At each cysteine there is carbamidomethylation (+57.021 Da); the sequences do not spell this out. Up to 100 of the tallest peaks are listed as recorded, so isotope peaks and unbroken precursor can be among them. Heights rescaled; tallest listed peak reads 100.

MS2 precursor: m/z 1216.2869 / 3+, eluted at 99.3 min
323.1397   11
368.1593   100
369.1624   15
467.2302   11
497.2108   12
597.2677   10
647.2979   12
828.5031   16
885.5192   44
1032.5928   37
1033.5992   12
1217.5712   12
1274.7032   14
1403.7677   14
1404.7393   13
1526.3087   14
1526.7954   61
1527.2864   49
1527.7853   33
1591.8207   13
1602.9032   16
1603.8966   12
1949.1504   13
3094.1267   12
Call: GYFVEPTVFSDVKDDMTIAKEEIFGPVMQIIK
Certainty: 0.90
Next best: none in contention
Modified residues: none
Theoretical neutral mass: 3645.8350 Da
Error: +1.0 ppm
Share of listed intensity explained: 55%
Bonds covered: 9 of 31
From protein: aldehyde dehydrogenase (NAD(+)) (DPMN_103504, A0A9D4HA63)
Residues: 398-429
Precursor neutral mass: 3645.839 Da
Residues whose order the peaks leave open: G1-F3, P6-I18, A19-K20, E22-I23, P26-K32
Fragment annotation: 368.1593 = b3+ | 369.1624 = b3+ iso1 | 467.2302 = b4+ | 828.5031 = y7+ | 885.5192 = y8+ | 1032.5928 = y9+ | 1033.5992 = y9+ iso1 | 1274.7032 = y11+ | 1403.7677 = y12+ | 1526.3087 = y27++ | 1602.9032 = y14+ | 1603.8966 = y14+ iso1

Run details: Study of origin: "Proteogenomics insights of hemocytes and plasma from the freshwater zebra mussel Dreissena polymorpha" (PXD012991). The sample was obtained from Dreissena polymorpha. Proteolytic enzyme: trypsin. MS/MS acquired on Q Exactive.